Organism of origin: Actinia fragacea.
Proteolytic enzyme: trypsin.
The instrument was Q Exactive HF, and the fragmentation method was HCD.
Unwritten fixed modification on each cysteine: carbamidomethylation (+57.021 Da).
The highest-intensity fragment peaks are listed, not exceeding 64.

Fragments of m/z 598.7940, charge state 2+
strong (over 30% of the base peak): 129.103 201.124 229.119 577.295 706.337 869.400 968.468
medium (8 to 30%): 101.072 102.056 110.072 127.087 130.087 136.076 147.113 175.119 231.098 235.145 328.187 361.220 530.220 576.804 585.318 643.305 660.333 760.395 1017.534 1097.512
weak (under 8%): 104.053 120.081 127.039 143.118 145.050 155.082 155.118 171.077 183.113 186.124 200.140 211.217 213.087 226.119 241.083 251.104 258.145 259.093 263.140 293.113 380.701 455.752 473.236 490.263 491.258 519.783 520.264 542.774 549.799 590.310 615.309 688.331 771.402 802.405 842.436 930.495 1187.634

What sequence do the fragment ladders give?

For precursor m/z 598.7940 and charge 2+: neutral mass 1195.573 Da.

In the y series, reading runs from the C-terminus and begins at water plus a proton (19.018):
y1 175.119: +156.101 = R
y3 361.220: +186.101 = a gap that could be S + V
y4 490.263: +129.043 = E
y5 577.295: +87.032 = S
y6 706.337: +129.042 = E
y7 869.400: +163.063 = Y
y8 968.468: +99.068 = V
y9 1097.512: +129.044 = E
Remaining mass between the last y ion and MH+: 99.07 = V

Start at 1.007 (a proton) and follow the b series from the N-terminus:
b2 229.119: +228.112 = a gap that could be D + L/I, or E + V, or M + P
b3 328.187: +99.068 = V

The steps fix VEVYESE[186.101]R, where a mass stands for residues that they leave open.

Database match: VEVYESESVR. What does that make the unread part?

186.101: SV, 186.100 by calculation
Its calculated mass is 1195.572 Da, and the precursor gives 1195.573.

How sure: 0.99
Labelled peaks: immonium E (102.056); immonium Y (136.076); y1 (175.119); a2 (201.124); b2 (229.119); internal VY-CO (235.145); internal VY (263.140); internal YE (293.113); b3 (328.187); y3 (361.220); b4-H2O (473.236); y4 (490.263); y5 (577.295); y6-H2O (688.331); y6 (706.337); y7 (869.400); y8 (968.468); y9 (1097.512)